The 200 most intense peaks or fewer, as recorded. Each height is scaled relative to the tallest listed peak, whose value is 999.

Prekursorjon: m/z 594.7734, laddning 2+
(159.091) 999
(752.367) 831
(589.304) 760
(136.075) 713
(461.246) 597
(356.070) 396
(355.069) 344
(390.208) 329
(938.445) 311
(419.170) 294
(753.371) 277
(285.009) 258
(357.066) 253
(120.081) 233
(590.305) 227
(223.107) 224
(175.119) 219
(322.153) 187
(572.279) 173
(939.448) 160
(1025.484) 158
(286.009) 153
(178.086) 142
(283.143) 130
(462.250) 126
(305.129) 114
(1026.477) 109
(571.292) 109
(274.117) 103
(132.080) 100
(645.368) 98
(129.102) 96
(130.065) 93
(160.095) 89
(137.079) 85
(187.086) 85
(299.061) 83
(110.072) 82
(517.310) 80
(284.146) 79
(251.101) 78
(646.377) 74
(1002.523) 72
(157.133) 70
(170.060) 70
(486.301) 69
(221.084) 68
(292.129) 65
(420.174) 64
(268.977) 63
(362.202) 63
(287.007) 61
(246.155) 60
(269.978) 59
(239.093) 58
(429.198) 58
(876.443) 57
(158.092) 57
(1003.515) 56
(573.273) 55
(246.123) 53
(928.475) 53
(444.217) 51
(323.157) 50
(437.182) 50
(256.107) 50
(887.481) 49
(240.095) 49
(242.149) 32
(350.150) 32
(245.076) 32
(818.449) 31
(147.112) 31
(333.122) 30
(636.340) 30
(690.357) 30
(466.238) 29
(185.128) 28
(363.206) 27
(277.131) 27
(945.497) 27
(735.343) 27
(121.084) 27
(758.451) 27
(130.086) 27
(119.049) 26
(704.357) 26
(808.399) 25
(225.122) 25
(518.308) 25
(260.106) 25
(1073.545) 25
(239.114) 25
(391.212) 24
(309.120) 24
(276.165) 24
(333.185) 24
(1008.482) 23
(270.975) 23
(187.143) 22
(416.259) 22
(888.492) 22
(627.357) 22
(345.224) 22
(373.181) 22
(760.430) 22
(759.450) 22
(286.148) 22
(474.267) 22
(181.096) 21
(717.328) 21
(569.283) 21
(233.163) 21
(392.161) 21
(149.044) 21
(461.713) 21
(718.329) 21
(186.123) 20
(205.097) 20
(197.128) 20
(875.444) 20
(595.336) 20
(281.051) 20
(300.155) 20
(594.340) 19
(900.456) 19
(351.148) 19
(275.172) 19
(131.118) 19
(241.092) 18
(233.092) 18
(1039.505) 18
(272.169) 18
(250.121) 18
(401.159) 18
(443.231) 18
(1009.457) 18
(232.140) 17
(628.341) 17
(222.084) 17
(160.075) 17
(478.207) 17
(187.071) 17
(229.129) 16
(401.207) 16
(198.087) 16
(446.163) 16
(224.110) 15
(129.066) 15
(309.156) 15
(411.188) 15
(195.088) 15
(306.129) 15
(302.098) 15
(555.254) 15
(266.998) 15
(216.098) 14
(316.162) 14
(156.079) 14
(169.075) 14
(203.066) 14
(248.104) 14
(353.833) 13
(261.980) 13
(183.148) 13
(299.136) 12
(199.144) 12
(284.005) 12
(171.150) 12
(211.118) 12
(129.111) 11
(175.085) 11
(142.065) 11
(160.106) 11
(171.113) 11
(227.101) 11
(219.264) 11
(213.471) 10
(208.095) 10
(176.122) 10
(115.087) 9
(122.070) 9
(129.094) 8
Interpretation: YSWYQAGSAR (near certain, 99%)
Mods: none; Monoisotopic mass: 1187.5360 Da; Mass error: -3.1 ppm; Bonds covered: 9 of 9; Protein match: Immunoglobulin superfamily member 8 (IGSF8, Q969P0); Organism: Homo sapiens; Order not shown by the fragments: none
Peak assignments:
- internal AG, 129.07
- imm Y, 136.08
- imm Y 13C, 137.08
- y1-NH3+, 158.09
- imm W, 159.09
- imm W 13C, 160.10
- y1+, 175.12
- y1+ 13C, 176.12
- internal AGS-H2O, 198.09
- internal AGS, 216.10
- a2+, 223.11
- a2+ 13C, 224.11
- y2-NH3+, 229.13
- b2-H2O+, 233.09
- internal SW-CO, 246.12
- y2+, 246.16
- b2+, 251.10
- internal SW-H2O, 256.11
- internal SW, 274.12
- y6-H2O++, 286.15
- internal YQ, 292.13
- y3-NH3+, 316.16
- internal WY-CO, 322.15
- internal WY-CO 13C, 323.16
- y3+, 333.19
- internal WY, 350.15
- y4-NH3+, 373.18
- y4+, 390.21
- y4+ 13C, 391.21
- b3-H2O+, 419.17
- b3-H2O+ 13C, 420.17
- b3+, 437.18
- y5-H2O+, 443.23
- y5-NH3+, 444.22
- y5+, 461.25
- y5+ 13C, 462.25
- internal WYQ, 478.21
- y6-H2O+, 571.29
- y6-NH3+, 572.28
- y6+, 589.30
- y6+ 13C, 590.31
- y7-NH3+, 735.34
- y7+, 752.37
- y7+ 13C, 753.37
- y8+, 938.45
- y8+ 13C, 939.45
- y9+, 1025.48

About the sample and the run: Sample source (organism): Homo sapiens. Peptides were fragmented with HCD.